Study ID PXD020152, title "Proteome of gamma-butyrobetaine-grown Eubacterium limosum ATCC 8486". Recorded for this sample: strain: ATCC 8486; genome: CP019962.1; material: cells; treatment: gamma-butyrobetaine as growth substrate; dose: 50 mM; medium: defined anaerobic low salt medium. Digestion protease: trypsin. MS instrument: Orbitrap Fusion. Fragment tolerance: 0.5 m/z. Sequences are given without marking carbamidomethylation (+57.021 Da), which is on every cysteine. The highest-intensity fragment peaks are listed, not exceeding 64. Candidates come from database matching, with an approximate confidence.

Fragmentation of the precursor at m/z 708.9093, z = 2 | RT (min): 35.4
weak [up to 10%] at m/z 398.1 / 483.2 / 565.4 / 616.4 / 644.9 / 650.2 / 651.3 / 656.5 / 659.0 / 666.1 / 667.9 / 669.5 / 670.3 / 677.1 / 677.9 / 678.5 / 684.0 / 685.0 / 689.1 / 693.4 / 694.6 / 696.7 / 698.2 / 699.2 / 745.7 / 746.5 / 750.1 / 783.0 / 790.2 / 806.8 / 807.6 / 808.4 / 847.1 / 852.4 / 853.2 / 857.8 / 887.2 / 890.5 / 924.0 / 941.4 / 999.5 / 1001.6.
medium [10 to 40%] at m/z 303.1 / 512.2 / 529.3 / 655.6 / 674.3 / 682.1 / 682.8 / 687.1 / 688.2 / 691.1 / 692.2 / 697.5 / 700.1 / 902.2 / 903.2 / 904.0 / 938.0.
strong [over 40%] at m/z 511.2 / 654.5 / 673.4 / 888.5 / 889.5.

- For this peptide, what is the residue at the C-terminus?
  Residue: lysine (K).

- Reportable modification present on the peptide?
  No, nothing to report.

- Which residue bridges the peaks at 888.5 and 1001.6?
  A difference of 113.1 is observed; it matches leucine or isoleucine (L/I), residue mass 113.1.

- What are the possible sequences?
  * ETANIPIIFLSAK | confident, 99%

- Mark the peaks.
  b4-H2O: 398.1
b5-H2O: 511.2
b5: 529.3
y5: 565.4
y12(2+): 644.9
y6: 678.5
precursor-H2O(2+): 700.1
b8: 852.4
y8: 888.5
y8 isotope: 889.5
b9: 999.5
y9: 1001.6

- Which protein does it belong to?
  Stage 0 sporulation protein A homolog (B2M23_00510, A0A0U2VQE7), residues 68 to 80 (other genes whose proteins hold it: 1).

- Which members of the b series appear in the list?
  b5, b8 and b9.

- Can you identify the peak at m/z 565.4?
  The signal at m/z 565.4 corresponds to y5, namely the last 5 residues (FLSAK), charge 1+.